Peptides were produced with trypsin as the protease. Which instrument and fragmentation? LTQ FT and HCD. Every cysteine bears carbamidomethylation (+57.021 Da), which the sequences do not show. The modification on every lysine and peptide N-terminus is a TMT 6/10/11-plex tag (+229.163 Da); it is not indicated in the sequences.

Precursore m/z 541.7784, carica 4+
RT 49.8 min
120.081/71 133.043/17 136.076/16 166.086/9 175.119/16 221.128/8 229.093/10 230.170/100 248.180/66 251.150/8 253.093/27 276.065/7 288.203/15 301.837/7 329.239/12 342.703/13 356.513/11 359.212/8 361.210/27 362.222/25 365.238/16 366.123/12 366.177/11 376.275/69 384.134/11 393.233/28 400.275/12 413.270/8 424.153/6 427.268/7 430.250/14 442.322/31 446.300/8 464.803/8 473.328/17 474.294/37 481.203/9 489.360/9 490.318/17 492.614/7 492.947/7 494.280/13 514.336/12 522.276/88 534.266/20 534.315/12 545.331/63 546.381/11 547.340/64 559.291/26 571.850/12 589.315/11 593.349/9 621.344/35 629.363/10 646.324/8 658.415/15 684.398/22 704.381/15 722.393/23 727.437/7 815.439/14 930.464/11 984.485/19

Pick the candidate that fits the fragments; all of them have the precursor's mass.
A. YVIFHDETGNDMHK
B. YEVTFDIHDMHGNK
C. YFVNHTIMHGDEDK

B = YEVTFDIHDMHGNK.

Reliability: 0.99
Peak identities: 120.08 = imm(F); 136.08 = imm(Y); 230.17 = whole tag; 251.15 = IH internal; 253.09 = HD internal; 342.70 = y4^2; 356.51 = y7^3; 365.24 = a1; 366.18 = DIH internal; 376.28 = y1; 384.13 = HDM internal; 393.23 = b1; 481.20 = DIHD internal; 490.32 = y2; 494.28 = a2; 522.28 = b2; 534.27 = y7^2; 547.34 = y3; 593.35 = a3; 621.34 = b3; 684.40 = y4; 704.38 = b4-18; 722.39 = b4; 815.44 = y5; 930.46 = y6; 984.49 = b6